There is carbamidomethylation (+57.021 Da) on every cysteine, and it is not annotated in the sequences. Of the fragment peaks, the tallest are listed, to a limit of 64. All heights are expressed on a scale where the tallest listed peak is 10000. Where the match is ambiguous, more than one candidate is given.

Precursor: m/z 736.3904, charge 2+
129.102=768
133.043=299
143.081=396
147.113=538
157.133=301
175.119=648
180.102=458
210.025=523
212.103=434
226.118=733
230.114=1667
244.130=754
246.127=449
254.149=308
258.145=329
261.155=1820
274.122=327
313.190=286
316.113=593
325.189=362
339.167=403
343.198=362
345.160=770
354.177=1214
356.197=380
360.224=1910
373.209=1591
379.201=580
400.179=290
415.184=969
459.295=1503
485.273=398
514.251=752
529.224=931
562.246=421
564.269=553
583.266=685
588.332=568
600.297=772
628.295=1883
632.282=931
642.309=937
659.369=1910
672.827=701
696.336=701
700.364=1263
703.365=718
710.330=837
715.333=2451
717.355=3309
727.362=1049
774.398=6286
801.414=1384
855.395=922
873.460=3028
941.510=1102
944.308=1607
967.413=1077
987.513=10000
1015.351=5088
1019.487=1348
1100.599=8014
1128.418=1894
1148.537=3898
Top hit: AATQINVDAEVVNK - confident
Formula: C62H106N18O23; Calculated monoisotopic mass: 1470.7678 Da; Backbone bonds with an ion: 12 of 13; From protein: Uncharacterized protein (PPAR00522_LOCUS3535, A0A7S0URC0); Termini: one end was not made by the enzyme; Residues the ladder does not order: none
Annotation:
y1-H2O: 129.102
b2: 143.081
y1: 147.113
internal TQ-H2O: 212.103
b3-H2O: 226.118
internal TQ: 230.114
b3: 244.130
y2: 261.155
internal DAE: 316.113
y3-NH3: 343.198
b4-H2O: 354.177
y3: 360.224
internal VDAE: 415.184
y4: 459.295
b5: 485.273
y5: 588.332
y6: 659.369
y7: 774.398
y8: 873.460
y9: 987.513
y10: 1100.599

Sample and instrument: Taxonomy: Polytomella sp. SAG 198.80. Recorded for this sample: strain: SAG 198.80; material: cells; medium: HAP medium with acetate (1 gC/L); time: exponential growth phase. The proteins were cleaved with trypsin. Note that the instrument was Q Exactive HF.